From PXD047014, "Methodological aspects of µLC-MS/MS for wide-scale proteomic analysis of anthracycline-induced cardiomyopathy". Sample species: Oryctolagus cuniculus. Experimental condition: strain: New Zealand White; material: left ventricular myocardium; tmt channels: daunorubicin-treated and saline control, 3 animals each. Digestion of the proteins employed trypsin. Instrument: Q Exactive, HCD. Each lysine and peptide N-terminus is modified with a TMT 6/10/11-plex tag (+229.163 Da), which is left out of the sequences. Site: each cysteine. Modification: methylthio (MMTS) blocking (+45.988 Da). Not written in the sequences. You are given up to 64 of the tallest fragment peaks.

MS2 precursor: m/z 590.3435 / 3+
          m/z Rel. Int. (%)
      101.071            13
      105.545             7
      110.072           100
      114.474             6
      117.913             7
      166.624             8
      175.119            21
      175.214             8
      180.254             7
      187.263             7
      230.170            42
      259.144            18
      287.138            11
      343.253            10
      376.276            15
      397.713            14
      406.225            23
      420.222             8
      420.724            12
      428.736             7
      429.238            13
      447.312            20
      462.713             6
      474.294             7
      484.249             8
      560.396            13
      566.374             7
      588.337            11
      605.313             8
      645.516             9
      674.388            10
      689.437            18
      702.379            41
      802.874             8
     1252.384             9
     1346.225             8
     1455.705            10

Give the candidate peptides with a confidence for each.
1. LMNNHQLELAK (very high, 99%)

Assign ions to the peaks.
376.276 → y1
447.312 → y2
560.396 → y3
689.437 → y4
343.253 → b1
474.294 → b2
588.337 → b3
702.379 → b4
420.222 → b5 2+
484.249 → b6 2+
605.313 → b8 2+
674.388 → a4
101.071 → Q immonium
110.072 → H immonium
230.170 → whole tag